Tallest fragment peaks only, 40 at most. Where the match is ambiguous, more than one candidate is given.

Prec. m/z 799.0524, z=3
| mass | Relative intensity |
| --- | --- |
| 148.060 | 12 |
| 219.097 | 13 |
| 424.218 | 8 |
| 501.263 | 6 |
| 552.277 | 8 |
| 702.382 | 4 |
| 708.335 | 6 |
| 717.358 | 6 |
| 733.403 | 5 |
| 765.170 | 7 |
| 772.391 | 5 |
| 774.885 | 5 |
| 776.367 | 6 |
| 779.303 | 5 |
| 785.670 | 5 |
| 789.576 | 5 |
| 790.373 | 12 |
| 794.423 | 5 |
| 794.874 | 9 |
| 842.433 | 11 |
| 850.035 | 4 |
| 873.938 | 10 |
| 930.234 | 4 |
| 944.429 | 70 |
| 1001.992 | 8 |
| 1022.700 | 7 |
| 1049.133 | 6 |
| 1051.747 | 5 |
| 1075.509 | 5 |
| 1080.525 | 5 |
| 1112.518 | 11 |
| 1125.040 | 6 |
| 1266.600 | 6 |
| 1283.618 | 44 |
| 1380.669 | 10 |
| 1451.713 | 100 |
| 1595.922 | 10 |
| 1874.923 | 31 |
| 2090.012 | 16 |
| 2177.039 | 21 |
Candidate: GKEAKAGEAPTENPAPPTQQSSAE
Posterior probability: 90%
Calculated monoisotopic mass: 2394.1299 Da
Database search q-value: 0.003
Source protein: Y-box-binding protein 3 (YBX3, P16989)
Position in protein: 349-372
Residues the ladder does not order: G1-A9, P10-N13, P17-T18
Peak annotations:
148.06 → y1
219.10 → y2
424.22 → PPTQ internal
552.28 → PPTQQ internal
717.36 → b15-H2O 2+
774.89 → b16 2+
842.43 → b9
873.94 → b18 2+
944.43 → y9
1001.99 → b20 2+
1112.52 → y11
1266.60 → b13-NH3
1283.62 → b13
1380.67 → b14
1451.71 → b15
1874.92 → b19
2090.01 → b21
2177.04 → b22

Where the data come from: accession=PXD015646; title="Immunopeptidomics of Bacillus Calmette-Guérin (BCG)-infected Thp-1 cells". Sample details: organism: Homo sapiens infected with Mycobacterium bovis BCG; strain: THP-1; material: macrophage-like cells (PMA-differentiated); treatment: infection with BCG-GFP; extract: HLA class I-bound peptides (W6/32 immunoprecipitation); fraction: pooled odd HPLC fractions. Protease treatment was omitted before the peptides were measured. Analysis was carried out on Orbitrap Fusion Lumos.